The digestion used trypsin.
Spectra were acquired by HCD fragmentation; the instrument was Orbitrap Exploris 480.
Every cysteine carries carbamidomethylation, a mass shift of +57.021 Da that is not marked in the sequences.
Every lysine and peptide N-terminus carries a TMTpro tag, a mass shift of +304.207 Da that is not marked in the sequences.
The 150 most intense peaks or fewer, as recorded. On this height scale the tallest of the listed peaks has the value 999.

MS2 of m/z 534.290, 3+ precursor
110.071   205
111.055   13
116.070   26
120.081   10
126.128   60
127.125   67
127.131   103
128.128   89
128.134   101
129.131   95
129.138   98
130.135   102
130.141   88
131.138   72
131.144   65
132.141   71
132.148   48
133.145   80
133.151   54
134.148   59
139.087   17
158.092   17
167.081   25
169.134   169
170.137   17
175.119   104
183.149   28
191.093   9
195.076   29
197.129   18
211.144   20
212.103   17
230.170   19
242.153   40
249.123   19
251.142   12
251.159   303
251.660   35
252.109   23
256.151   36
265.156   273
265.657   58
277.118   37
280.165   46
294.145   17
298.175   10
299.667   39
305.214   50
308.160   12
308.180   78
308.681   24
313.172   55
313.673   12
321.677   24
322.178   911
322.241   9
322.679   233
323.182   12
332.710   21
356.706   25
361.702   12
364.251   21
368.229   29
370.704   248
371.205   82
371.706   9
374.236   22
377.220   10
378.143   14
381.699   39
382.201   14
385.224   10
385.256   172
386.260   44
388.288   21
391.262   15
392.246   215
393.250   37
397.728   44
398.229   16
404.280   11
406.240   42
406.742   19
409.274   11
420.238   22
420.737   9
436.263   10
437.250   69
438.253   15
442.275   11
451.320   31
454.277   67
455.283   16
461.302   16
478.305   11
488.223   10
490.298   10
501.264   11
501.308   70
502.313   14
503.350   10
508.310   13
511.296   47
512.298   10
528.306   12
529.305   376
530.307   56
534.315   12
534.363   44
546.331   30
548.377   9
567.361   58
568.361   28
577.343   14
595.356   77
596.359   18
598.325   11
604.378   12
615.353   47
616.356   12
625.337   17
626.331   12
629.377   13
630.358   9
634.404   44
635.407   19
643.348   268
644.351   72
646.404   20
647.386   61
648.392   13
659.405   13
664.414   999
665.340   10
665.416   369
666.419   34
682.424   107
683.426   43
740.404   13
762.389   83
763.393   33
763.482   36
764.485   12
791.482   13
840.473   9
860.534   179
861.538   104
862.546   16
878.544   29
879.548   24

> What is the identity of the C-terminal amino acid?
The residue is arginine (R).

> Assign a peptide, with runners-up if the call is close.
* SHNPVPLS(ph)PLR: almost certain, 99%

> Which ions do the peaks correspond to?
175.119 = y1+ | 385.256 = y3+ | 665.340 = y5+ | 762.389 = y6+ | 381.699 = y6++ | 392.246 = b1+ | 529.305 = b2+ | 265.156 = b2++ | 643.348 = b3+ | 322.178 = b3++ | 740.404 = b4+ | 370.704 = b4++ | 420.238 = b5++ | 158.092 = y1-NH3+ | 368.229 = y3-NH3+ | 454.277 = y4-H3PO4+ | 567.361 = y5-H3PO4+ | 664.414 = y6-H3PO4+ | 332.710 = y6-H3PO4++ | 763.482 = y7-H3PO4+ | 860.534 = y8-H3PO4+ | 511.296 = b2-H2O+ | 256.151 = b2-H2O++ | 625.337 = b3-H2O+ | 313.172 = b3-H2O++ | 361.702 = b4-H2O++ | 364.251 = a1+ | 501.308 = a2+ | 615.353 = a3+ | 169.134 = internal PV-CO | 183.149 = internal PL-CO | 197.129 = internal PV | 211.144 = internal PL | 212.103 = internal NP | 252.109 = internal HN | 378.143 = internal PLS(ph) | 110.071 = immonium H | 305.214 = cleaved tag | 126.128 = reporter | 127.125 = reporter | 127.131 = reporter | 128.128 = reporter | 128.134 = reporter | 129.131 = reporter | 129.138 = reporter | 130.135 = reporter | 130.141 = reporter | 131.138 = reporter | 131.144 = reporter | 132.141 = reporter | 132.148 = reporter | 133.145 = reporter | 133.151 = reporter | 134.148 = reporter | 170.137 = internal PV-CO isotope | 265.657 = b2++ isotope | 313.673 = b3-H2O++ isotope | 322.679 = b3++ isotope | 323.182 = b3++ 2nd isotope | 371.205 = b4++ isotope | 371.706 = b4++ 2nd isotope | 382.201 = y6++ isotope | 386.260 = y3+ isotope | 393.250 = b1+ isotope | 420.737 = b5++ isotope | 455.283 = y4-H3PO4+ isotope | 502.313 = a2+ isotope | 512.298 = b2-H2O+ isotope | 530.307 = b2+ isotope | 568.361 = y5-H3PO4+ isotope | 616.356 = a3+ isotope | 644.351 = b3+ isotope | 665.416 = y6-H3PO4+ isotope | 666.419 = y6-H3PO4+ 2nd isotope | 763.393 = y6+ isotope | 764.485 = y7-H3PO4+ isotope | 861.538 = y8-H3PO4+ isotope | 862.546 = y8-H3PO4+ 2nd isotope

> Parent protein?
Rap guanine nucleotide exchange factor 3 (RAPGEF3, O95398), residues 857 to 867.

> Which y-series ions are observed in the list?
y1, y3, y5 and y6.

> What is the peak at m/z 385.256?
It is y3+ at m/z 385.256: the last 3 residues (PLR), charge 1+.

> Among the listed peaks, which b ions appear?
b1, b2, b3, b4 and b5.